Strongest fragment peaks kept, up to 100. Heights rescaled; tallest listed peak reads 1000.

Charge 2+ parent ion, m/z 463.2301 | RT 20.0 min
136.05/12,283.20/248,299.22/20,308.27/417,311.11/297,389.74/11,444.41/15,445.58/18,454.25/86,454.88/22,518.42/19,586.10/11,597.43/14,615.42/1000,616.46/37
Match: FYPTQNR 99%
Modifications: none | Molecular formula: C42H60N12O12 | Theoretical neutral mass: 924.4454 Da | Mass error: +0.3 ppm | Precursor neutral mass: 924.446 Da
Fragment ions: 283.20 is a2 | 308.27 is y5(2+) | 311.11 is b2 | 454.25 is p-H2O(2+) | 615.42 is y5 | 616.46 is y5 13C

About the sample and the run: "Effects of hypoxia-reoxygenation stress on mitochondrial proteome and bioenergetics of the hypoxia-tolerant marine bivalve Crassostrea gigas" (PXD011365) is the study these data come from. The biological source of the sample is Magallana gigas. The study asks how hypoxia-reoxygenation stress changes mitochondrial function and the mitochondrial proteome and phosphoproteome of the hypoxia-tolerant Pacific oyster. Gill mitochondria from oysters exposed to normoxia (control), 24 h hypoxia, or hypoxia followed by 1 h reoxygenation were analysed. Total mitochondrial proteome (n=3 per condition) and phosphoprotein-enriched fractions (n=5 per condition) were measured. Sample conditions: material: gill mitochondria. Cleavage enzyme: trypsin. Ions fragmented via CID. The fragment scans are low resolution (about ±0.5 m/z).